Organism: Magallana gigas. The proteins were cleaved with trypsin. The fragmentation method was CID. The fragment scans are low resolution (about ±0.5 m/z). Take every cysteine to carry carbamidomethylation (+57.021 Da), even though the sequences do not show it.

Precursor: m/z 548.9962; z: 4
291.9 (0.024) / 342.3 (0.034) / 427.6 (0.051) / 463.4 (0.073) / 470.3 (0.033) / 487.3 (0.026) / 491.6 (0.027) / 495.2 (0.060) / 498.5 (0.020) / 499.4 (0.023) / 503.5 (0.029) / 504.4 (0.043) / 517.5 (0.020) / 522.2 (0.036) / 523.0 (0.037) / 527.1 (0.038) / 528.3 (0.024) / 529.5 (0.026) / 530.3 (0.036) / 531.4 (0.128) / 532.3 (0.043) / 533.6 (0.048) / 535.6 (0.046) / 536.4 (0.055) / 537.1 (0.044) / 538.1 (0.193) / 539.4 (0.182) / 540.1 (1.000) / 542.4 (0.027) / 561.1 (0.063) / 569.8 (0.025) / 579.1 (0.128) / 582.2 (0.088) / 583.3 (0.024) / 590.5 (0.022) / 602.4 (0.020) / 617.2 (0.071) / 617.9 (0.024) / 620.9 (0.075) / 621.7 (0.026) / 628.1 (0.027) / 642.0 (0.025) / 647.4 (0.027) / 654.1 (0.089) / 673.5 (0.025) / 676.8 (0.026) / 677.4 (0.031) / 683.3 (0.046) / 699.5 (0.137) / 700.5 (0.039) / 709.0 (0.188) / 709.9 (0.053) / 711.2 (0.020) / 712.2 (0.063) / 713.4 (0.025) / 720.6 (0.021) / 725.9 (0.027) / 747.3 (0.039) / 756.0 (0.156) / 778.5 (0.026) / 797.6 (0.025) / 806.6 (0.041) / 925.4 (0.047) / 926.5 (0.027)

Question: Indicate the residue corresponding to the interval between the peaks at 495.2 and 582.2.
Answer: A residue mass of 87.0, that of serine (S), matches the observed gap of 87.0.

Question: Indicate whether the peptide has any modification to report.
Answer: No, nothing to report.

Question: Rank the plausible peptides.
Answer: SQGKENTHISAEDLTSCCR, firm, 98%

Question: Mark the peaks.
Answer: 495.2 (y3+); 530.3 (b5+); 538.1 (b15+++); 582.2 (y4+); 583.3 (y4+ iso1); 654.1 (y17-H2O+++); 683.3 (y5+); 699.5 (b13++); 756.0 (b14++)

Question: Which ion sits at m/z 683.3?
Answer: The peak at m/z 683.3 is assigned to y5+, which represents the last 5 residues (TSCCR), charge 1+.

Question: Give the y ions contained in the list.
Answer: y3, y4 and y5.

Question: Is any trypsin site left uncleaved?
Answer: Missed cleavages: 1; C-terminal to K4.